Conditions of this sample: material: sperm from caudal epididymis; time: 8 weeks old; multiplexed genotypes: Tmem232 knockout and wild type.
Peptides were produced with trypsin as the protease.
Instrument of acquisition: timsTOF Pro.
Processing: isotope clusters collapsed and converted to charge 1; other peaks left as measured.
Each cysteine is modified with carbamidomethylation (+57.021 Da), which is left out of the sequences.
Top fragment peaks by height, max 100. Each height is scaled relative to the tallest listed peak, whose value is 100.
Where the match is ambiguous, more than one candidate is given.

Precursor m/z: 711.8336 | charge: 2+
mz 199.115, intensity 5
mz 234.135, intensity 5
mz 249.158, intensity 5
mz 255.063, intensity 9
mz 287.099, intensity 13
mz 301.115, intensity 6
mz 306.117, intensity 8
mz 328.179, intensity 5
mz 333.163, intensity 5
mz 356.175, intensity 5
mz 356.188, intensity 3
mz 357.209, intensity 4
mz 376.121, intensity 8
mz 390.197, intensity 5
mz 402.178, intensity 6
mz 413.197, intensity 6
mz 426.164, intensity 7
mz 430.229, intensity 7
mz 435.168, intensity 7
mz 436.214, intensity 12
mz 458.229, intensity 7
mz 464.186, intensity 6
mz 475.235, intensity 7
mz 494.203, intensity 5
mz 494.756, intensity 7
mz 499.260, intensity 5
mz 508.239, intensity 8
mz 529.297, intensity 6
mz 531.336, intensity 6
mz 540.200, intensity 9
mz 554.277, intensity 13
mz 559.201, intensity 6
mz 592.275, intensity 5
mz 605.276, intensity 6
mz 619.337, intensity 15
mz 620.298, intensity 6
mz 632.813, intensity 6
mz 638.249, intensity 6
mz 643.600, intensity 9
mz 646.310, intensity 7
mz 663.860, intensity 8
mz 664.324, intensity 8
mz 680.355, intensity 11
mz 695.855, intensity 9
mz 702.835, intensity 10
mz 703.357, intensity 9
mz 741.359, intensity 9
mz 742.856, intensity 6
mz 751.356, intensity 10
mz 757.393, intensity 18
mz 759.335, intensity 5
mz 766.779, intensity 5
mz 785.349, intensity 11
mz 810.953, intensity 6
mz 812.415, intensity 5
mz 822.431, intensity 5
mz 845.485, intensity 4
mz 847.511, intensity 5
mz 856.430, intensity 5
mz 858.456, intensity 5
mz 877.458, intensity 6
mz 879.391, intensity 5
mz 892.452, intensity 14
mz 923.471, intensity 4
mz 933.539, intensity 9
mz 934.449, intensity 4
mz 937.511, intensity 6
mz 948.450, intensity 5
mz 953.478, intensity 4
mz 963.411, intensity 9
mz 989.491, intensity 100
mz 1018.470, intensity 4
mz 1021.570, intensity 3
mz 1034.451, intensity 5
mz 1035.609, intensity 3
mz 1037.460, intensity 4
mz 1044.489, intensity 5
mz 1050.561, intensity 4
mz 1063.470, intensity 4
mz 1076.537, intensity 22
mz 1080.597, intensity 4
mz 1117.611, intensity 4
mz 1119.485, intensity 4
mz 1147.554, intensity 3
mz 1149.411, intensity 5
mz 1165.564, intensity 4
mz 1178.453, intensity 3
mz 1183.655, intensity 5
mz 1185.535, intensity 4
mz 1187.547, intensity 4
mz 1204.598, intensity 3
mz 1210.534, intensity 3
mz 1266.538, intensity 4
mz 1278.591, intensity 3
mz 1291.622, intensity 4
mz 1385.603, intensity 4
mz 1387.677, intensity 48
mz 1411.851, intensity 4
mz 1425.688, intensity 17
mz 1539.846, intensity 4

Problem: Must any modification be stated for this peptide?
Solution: None to report.

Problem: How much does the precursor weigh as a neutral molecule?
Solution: Neutral mass: 1421.653 Da; formula: (m/z − 1.00728) × 2.

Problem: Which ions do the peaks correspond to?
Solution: 436.21 (y4), 664.32 (y6), 892.45 (y8), 989.49 (y9), 1076.54 (y10), 1204.60 (y11), 1291.62 (y12), 646.31 (y12^2), 759.34 (b7), 1187.55 (y11-NH3), 702.84 (p-H2O^2)

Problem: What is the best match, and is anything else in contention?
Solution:
* MSQSPEVLDMASK - 0.99

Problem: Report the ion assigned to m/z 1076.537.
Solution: The ion y10 gives the peak at m/z 1076.537; it corresponds to the last 10 residues (SPEVLDMASK), charge 1+.

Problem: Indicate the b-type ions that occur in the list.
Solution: b7.